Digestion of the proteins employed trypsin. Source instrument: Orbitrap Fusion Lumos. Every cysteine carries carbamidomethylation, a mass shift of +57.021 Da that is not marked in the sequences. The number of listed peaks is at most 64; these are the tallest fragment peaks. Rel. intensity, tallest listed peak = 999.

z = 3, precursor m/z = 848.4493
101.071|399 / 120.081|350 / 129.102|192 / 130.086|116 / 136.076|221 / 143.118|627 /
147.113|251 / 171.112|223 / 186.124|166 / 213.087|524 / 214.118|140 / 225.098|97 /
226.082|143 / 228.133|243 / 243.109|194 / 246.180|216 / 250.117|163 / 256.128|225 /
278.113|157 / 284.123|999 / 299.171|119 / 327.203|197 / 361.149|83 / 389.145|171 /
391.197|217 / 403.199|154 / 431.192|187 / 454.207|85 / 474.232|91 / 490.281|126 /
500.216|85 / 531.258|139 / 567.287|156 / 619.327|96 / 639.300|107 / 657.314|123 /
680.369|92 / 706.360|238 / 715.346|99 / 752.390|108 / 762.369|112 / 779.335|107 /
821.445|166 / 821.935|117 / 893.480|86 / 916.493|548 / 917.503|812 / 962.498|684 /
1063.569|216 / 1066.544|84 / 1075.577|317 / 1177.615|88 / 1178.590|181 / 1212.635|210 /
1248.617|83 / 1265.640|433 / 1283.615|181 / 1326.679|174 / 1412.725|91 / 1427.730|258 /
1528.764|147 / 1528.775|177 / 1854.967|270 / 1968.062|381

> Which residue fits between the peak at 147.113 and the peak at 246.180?
Peak-to-peak difference 99.067; matches valine (V), residue mass 99.068.

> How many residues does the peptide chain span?
It has 22 residues.

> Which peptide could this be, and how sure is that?
GLQNYLNVITTNHILSNCELVK, very strong

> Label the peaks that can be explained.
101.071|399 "Imm-Q" / 120.081|350 "unassigned" / 129.102|192 "y1-H2O" / 130.086|116 "y1-NH3" / 136.076|221 "Imm-Y" / 143.118|627 "a2" /
147.113|251 "y1" / 171.112|223 "b2" / 186.124|166 "unassigned" / 213.087|524 "unassigned" / 214.118|140 "unassigned" / 225.098|97 "unassigned" /
226.082|143 "unassigned" / 228.133|243 "unassigned" / 243.109|194 "unassigned" / 246.180|216 "y2" / 250.117|163 "unassigned" / 256.128|225 "unassigned" /
278.113|157 "unassigned" / 284.123|999 "unassigned" / 299.171|119 "b3" / 327.203|197 "internal-LNV" / 361.149|83 "unassigned" / 389.145|171 "unassigned" /
391.197|217 "internal-NYL" / 403.199|154 "unassigned" / 431.192|187 "unassigned" / 454.207|85 "internal-TTNH" / 474.232|91 "unassigned" / 490.281|126 "unassigned" /
500.216|85 "unassigned" / 531.258|139 "unassigned" / 567.287|156 "unassigned" / 619.327|96 "unassigned" / 639.300|107 "unassigned" / 657.314|123 "unassigned" /
680.369|92 "unassigned" / 706.360|238 "unassigned" / 715.346|99 "unassigned" / 752.390|108 "unassigned" / 762.369|112 "unassigned" / 779.335|107 "unassigned" /
821.445|166 "unassigned" / 821.935|117 "unassigned" / 893.480|86 "unassigned" / 916.493|548 "unassigned" / 917.503|812 "unassigned" / 962.498|684 "y8" /
1063.569|216 "unassigned" / 1066.544|84 "unassigned" / 1075.577|317 "y9" / 1177.615|88 "unassigned" / 1178.590|181 "y20-NH3++" / 1212.635|210 "y10" /
1248.617|83 "unassigned" / 1265.640|433 "unassigned" / 1283.615|181 "unassigned" / 1326.679|174 "y11" / 1412.725|91 "unassigned" / 1427.730|258 "y12" /
1528.764|147 "unassigned" / 1528.775|177 "y13" / 1854.967|270 "y16" / 1968.062|381 "y17"

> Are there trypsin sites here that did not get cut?
Zero.

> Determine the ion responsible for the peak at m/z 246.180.
The peak at m/z 246.180 is assigned to y2, which represents the last 2 residues (VK), charge 1+.

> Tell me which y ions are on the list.
y1, y2, y8, y9, y10, y11, y12, y13, y16 and y17.

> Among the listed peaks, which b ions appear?
b2 and b3.